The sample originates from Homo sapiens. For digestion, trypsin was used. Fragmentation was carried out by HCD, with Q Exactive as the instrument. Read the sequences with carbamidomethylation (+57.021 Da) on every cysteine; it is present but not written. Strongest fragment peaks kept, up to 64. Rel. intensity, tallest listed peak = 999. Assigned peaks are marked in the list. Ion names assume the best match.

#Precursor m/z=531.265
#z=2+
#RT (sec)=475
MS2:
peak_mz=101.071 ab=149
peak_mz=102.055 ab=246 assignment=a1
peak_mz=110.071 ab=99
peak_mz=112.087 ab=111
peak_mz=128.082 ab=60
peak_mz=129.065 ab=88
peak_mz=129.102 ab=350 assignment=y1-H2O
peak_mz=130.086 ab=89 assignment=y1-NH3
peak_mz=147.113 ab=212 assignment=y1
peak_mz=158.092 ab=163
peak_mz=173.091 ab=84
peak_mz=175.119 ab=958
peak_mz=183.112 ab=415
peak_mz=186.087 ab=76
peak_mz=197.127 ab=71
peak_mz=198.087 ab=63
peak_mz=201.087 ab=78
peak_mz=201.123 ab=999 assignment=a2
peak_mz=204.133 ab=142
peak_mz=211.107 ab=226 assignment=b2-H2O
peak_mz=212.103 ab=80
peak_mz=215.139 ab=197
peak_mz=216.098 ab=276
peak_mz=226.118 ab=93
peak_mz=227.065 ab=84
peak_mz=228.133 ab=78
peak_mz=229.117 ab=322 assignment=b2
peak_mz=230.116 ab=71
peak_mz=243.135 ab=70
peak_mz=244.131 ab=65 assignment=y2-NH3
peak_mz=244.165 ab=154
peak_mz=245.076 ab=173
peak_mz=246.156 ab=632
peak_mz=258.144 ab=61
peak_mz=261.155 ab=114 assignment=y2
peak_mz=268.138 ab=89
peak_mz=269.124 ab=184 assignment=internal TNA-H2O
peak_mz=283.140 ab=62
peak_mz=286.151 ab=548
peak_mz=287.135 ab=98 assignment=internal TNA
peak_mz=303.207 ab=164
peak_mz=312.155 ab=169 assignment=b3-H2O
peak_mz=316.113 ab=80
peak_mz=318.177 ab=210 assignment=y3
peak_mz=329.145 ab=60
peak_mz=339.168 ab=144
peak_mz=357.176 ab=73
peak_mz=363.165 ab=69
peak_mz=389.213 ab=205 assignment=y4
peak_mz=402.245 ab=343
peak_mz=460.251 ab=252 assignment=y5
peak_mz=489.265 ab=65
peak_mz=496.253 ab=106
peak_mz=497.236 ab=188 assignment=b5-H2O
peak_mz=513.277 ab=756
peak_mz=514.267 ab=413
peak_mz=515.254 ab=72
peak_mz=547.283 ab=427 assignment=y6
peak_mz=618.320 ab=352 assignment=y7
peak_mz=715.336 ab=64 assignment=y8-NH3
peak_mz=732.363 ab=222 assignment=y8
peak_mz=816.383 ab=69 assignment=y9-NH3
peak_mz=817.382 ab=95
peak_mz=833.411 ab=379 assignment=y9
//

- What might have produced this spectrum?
  EVTNASAAGNK (confidence 99%)